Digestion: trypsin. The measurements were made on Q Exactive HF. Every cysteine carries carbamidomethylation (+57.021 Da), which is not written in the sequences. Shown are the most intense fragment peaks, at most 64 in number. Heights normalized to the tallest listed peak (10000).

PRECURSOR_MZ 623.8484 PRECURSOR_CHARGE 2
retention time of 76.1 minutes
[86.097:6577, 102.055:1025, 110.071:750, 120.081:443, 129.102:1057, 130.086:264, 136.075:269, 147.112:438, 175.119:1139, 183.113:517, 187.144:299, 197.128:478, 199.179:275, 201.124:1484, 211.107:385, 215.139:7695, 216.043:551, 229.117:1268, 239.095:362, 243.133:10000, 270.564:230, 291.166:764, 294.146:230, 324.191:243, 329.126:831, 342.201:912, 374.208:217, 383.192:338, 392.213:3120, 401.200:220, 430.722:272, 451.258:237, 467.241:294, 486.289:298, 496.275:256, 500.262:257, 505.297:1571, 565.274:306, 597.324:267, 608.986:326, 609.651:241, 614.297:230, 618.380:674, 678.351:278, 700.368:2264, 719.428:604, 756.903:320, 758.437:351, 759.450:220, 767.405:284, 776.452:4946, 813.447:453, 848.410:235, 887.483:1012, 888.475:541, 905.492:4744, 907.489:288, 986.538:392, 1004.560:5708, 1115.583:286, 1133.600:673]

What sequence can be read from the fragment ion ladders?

The precursor, m/z 623.8484 with charge state 2+, has neutral mass 1245.682 Da.

y series | from C-terminus | start H2O + H+ (19.018):
y1 147.112: +128.094 = K
y3 291.166: +144.054 = maybe G + S; order not shown
y4 392.213: +101.047 = T
y5 505.297: +113.084 = L/I
y6 618.380: +113.083 = L/I
y7 719.428: +101.048 = T
y8 776.452: +57.024 = G
y9 905.492: +129.040 = E
y10 1004.560: +99.068 = V
y11 1133.600: +129.040 = E
MH+ - last y ion: 113.09 = L/I

b fragments, read from the N-terminus, starting with one proton (1.007):
b2 243.133: +242.126 = maybe E + L/I, or K + N; order not shown
b3 342.201: +99.068 = V

Reading, N- to C-terminus: LEVEGTLLT(144.054 Da)K (unresolved stretches are given as masses). Any L could be I.

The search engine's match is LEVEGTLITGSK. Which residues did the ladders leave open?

The gap of 144.054 is GS, calculated 144.053.
Its calculated mass is 1245.682 Da, and the precursor gives 1245.682.

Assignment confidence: very high, 99%
Assignments:
b(2): 243.13
a(2): 215.14
immonium L/I: 86.10
y(10): 1004.56
y(8): 776.45
y(9): 905.49
y(4): 392.21
y(5): 505.30
internal EV-CO: 201.12
internal EV: 229.12
y(1)-H2O: 129.10
immonium E: 102.06
y(9)-H2O: 887.48
b(3): 342.20
y(3): 291.17
y(6): 618.38
y(11): 1133.60
y(7): 719.43
y(1): 147.11
internal EV-H2O: 211.11
y(8)-H2O: 758.44
y(11)-H2O: 1115.58
y(1)-NH3: 130.09
b(3)-H2O: 324.19
internal EGTL: 401.20